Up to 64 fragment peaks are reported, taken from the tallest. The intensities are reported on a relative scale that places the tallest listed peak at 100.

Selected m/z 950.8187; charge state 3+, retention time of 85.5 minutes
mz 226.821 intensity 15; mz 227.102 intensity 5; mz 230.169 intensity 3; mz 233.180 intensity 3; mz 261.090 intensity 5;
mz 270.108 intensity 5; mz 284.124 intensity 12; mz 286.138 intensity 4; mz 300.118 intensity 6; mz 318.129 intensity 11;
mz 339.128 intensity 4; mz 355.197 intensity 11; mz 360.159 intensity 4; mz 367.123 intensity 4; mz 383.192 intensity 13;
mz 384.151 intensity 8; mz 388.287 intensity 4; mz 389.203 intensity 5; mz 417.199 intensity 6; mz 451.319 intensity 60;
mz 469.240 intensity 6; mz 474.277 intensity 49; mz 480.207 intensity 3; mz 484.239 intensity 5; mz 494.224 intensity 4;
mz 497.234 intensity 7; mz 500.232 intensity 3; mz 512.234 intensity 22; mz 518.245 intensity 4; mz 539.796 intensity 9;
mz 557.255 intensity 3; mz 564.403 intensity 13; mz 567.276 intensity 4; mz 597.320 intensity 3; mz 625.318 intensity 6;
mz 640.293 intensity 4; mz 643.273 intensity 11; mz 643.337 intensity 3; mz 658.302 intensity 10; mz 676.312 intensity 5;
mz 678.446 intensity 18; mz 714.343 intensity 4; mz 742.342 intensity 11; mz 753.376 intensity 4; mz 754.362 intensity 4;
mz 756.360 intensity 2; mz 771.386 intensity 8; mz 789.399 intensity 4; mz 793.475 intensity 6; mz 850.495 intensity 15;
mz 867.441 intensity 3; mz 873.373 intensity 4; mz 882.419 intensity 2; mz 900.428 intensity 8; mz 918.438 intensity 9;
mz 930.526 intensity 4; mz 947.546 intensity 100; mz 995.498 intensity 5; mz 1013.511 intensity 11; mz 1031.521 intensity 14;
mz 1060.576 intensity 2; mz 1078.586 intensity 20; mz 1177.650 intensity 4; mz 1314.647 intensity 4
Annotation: 451.319 [y1 +K[+304.2071]] | 564.403 [y2 +I] | 678.446 [y3 +N] | 793.475 [y4 +D] | 850.495 [y5 +G] | 947.546 [y6 +P] | 474.277 [y6++] | 1078.586 [y7 +M] | 539.796 [y7++] | 1177.650 [y8 +V] | 318.129 [b3 +TTD] | 417.199 [b4 +V] | 518.245 [b5 +T] | 676.312 [b7 +GT] | 789.399 [b8 +I] | 918.438 [b9 +E] | 1031.521 [b10 +L] | 1314.647 [b13 +PEG] | 930.526 [y6-NH3] | 1060.576 [y7-H2O] | 300.118 [b3-H2O] | 500.232 [b5-H2O] | 557.255 [b6-H2O] | 658.302 [b7-H2O] | 771.386 [b8-H2O] | 900.428 [b9-H2O] | 1013.511 [b10-H2O] | 389.203 [a4] | 227.102 [internal-PE] | 261.090 [internal-EM] | 270.108 [internal-PGD] | 284.124 [internal-PEG] | 286.138 [internal-EGV] | 360.159 [internal-VEM] | 383.192 [internal-PEGV] | 384.151 [internal-PGDN] | 497.234 [internal-PGDNI] | 512.234 [internal-PEGVE] | 643.273 [internal-PEGVEM]
Interpretation: TTDVTGTIELPEGVEMVMPGDNIK[+304.2071]
Match confidence: confident
Modifications: a TMTpro tag on K24
Formula: C116[13C]7H205N27[15N]2O43S2
Precursor error: -0.7 ppm
Matched intensity: 81%
Bond coverage: 16 of 23
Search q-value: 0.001
Order taken from the database: T1-D3, G6-T7, P11-G13, V14-M16

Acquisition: Digestion of the proteins employed trypsin. The experiment used Orbitrap Fusion Lumos as its mass spectrometer.